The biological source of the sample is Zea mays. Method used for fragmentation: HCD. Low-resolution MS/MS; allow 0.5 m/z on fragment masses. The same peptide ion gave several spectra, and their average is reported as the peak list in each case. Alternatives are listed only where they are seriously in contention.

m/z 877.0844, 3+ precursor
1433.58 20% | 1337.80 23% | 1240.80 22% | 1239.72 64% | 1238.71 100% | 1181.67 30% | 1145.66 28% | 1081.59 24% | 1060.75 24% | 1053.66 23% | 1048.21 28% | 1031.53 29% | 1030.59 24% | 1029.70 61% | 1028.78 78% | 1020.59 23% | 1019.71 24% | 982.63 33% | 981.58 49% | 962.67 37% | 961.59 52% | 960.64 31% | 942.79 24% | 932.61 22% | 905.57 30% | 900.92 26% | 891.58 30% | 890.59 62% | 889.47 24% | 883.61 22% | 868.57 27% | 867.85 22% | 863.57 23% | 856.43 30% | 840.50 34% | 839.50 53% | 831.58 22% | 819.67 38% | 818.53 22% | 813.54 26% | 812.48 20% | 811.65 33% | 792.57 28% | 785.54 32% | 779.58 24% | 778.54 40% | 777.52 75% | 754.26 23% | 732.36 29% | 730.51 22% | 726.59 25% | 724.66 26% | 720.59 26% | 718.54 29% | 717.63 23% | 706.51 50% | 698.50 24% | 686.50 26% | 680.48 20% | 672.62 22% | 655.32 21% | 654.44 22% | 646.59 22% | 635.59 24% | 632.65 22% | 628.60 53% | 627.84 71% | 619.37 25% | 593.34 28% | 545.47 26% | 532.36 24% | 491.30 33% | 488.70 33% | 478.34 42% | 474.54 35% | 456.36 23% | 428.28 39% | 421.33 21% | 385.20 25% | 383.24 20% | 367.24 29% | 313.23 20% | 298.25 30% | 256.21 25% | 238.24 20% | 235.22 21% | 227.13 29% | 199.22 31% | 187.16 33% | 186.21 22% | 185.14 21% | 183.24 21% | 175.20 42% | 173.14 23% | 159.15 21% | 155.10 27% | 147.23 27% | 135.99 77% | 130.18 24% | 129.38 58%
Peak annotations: {"imm. Y": 135.99, "y(1)": 175.20, "a(2)": 186.21, "b(4)": 428.28, "y(4)": 478.34, "y(5)": 593.34, "b(6)": 654.44, "y(6)": 706.51, "y(7)": 777.52, "y(7) isotope": 778.54, "b(9)": 883.61, "y(8)": 890.59, "y(8) isotope": 891.58, "y(9)": 961.59, "b(11)": 1145.66, "y(11)": 1181.67, "y(12)": 1238.71, "y(12) isotope": 1239.72, "y(13)": 1337.80}
Proposed sequence: GRDVPEASAM[Oxidation]DFVGGYALALDMTAR, very strong
Elemental formula: C112H177N31O38S2; Cleavages seen: 14 of 24; Order not fixed by the main ion series: G1-V4, P5-E6, A7-A9, M10-D11, G15-Y16, M22-A24